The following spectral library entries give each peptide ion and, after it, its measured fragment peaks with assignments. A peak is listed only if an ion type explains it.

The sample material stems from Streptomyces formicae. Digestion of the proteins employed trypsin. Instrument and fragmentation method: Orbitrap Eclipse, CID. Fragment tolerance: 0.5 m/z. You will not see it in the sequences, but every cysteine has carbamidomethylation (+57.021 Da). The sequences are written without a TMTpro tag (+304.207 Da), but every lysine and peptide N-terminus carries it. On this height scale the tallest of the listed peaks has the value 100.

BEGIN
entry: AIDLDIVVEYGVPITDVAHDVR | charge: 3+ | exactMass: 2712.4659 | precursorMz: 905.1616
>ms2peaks
274.22(4) = y2 | 473.39(19) = b6++ | 522.80(36) = b7++ | 526.31(3) = y4 | 561.84(15) = y10++ | 572.32(24) = b8++ | 597.36(4) = y5 | 604.41(4) = b3 |
611.62(3) = y11++ | 637.03(24) = b9++ | 696.41(5) = y6 | 718.64(10) = b10++ | 721.39(3) = y13++ | 746.88(10) = b11++ | 811.34(3) = y7 | 826.47(4) = y15-H2O++ |
832.48(27) = b5 | 833.46(6) = b5 isotope | 912.44(5) = y8 | 945.58(21) = b6 | 946.57(5) = b6 isotope | 1025.60(2) = y9 | 1044.67(21) = b7 | 1045.65(7) = b7 isotope |
1122.58(100) = y10 | 1123.50(42) = y10 isotope | 1143.69(12) = b8 | 1144.65(4) = b8 isotope | 1221.13(12) = b20++ | 1270.14(3) = b21++ | 1272.69(8) = b9 | 1273.70(3) = b9 isotope |
1278.66(19) = y12 | 1279.70(12) = y12 isotope | 1435.75(3) = b10 | 1441.74(6) = y13 | 1442.73(4) = y13 isotope | 1492.73(3) = b11 | 1570.74(4) = y14 | 1571.77(3) = y14 isotope |
1591.88(11) = b12 | 1592.88(6) = b12 isotope
END
Match confidence: very strong, 99%

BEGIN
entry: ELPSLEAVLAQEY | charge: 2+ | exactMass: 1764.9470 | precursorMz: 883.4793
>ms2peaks
434.27(10) = b1 | 439.16(21) = y3 | 510.21(17) = y4 | 547.39(18) = b2 | 623.29(47) = y5 | 722.34(12) = y6 | 844.41(8) = b5 | 973.57(15) = b6 |
1044.58(19) = b7 | 1143.65(100) = b8 | 1144.63(20) = b8 isotope | 1256.69(87) = b9 | 1257.67(14) = b9 isotope | 1327.77(91) = b10 | 1328.73(15) = b10 isotope | 1332.66(12) = y12
END
Match confidence: very strong, 99%

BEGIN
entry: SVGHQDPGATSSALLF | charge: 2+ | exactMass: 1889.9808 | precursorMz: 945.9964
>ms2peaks
577.26(2) = b9++ | 627.81(2) = b10++ | 671.44(3) = b11++ | 685.39(7) = b4 | 714.85(5) = b12++ | 741.33(26) = y15-H2O++ or b13-H2O++ | 750.46(35) = y15++ or b13++ | 807.01(100) = b14++ |
813.46(6) = b5 | 863.57(83) = b15++ | 911.32(3) = b6-NH3 | 928.42(44) = b6 | 929.50(4) = b6 isotope | 963.52(11) = y10 | 964.42(3) = y10 isotope | 1082.54(1) = b8 |
1153.59(5) = b9 | 1236.55(2) = b10-H2O | 1254.63(3) = b10 | 1341.69(1) = b11
END
Match confidence: very strong, 99%